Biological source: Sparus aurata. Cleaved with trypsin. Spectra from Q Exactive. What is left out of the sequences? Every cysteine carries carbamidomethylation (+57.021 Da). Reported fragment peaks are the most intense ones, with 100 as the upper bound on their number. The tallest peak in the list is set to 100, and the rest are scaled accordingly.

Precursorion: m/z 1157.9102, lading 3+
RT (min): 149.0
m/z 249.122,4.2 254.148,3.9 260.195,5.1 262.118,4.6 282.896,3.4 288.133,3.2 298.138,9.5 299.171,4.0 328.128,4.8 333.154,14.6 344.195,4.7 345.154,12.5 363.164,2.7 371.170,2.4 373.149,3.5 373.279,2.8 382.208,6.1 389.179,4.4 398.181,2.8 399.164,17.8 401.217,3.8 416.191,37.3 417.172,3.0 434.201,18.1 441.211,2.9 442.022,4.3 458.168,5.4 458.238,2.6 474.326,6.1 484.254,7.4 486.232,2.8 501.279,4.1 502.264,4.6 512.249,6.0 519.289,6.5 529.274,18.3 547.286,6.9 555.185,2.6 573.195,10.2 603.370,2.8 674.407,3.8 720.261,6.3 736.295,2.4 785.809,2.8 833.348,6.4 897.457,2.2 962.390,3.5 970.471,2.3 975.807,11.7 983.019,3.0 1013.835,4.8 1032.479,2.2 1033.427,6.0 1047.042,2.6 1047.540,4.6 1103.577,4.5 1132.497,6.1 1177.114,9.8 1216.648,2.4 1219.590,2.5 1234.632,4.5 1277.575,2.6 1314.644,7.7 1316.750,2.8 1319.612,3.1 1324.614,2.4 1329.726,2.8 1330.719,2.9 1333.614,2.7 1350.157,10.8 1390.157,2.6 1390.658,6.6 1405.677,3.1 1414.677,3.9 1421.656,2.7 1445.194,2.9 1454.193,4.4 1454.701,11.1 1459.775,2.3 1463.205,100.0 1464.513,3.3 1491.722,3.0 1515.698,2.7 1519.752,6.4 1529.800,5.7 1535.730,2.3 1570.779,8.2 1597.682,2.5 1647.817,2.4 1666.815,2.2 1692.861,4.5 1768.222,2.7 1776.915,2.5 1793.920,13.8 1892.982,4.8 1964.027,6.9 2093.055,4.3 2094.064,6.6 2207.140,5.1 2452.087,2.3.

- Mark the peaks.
  249.122 is internal FT, 260.195 is y2, 262.118 is internal NF, 298.138 is internal PEA, 333.154 is b3, 345.154 is internal NFT-18, 363.164 is internal NFT, 373.279 is y3, 416.191 is b4-18, 417.172 is b4-17, 434.201 is b4, 458.168 is internal PEAC, 458.238 is y8-17^2+, 474.326 is y4, 486.232 is internal REEA, 519.289 is a5, 529.274 is b5-18, 547.286 is b5, 573.195 is internal PEACD, 603.370 is y5, 674.407 is y6, 720.261 is internal PEACDF, 897.457 is y15^2+, 1047.042 is y18^2+, 1047.540 is y18^2+ 13C, 1103.577 is y19^2+, 1177.114 is y20^2+, 1216.648 is y10, 1234.632 is y21^2+, 1314.644 is y22^2+, 1329.726 is y11, 1330.719 is y11 13C, 1350.157 is y23^2+, 1390.658 is b24-18^2+, 1405.677 is y24-18^2+, 1414.677 is y24^2+, 1454.193 is y25-18^2+, 1454.701 is y25-17^2+, 1463.205 is y25^2+, 1519.752 is y26^2+, 1529.800 is y13, 1692.861 is y14, 1776.915 is y15-17, 1793.920 is y15, 1892.982 is y16, 1964.027 is y17, 2093.055 is y18, 2094.064 is y18 13C

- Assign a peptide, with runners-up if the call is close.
  ANFTLPEACDFLEAVTYAELQREEAETLLK (99%)